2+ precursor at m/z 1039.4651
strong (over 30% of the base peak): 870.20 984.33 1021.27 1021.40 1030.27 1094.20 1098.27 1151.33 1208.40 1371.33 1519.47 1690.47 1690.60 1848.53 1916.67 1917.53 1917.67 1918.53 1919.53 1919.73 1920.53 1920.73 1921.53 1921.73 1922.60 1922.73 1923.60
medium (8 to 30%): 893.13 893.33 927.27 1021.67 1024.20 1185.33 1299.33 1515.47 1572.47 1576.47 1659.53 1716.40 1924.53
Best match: (+304.21)-GGSGGSYGGGGSGGGYGGGS(-18.01)GSR (45%); alternatively (+304.21)-GGSGGSYGGGGSGGGYGGGSGS(-18.01)R (40%)
The site of the modification is ambiguous.
Species: Homo sapiens | Neutral mass: 2076.916 Da
Peak labels (best match): 870.20 (b7), 893.13 (y11), 927.27 (b8), 984.33 (b9), 1030.27 (prec-18^2+), 1094.20 (y14), 1098.27 (b11), 1151.33 (y15), 1185.33 (b12), 1208.40 (y16), 1299.33 (b14), 1371.33 (y17), 1515.47 (y19), 1519.47 (b16), 1572.47 (y20), 1576.47 (b17), 1659.53 (y21), 1690.60 (b19), 1716.40 (y22)

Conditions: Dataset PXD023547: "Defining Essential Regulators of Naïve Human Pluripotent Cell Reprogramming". The sample under study is from Homo sapiens. Sample conditions: material: pluripotent stem cell chromatin; extract: anti-PCGF3+5 chromatin immunoprecipitation (RIME). Protein digestion was performed with trypsin. The spectra come from Orbitrap Fusion Lumos, and fragmentation was by CID. Fragment m/z values are accurate only to about 0.5.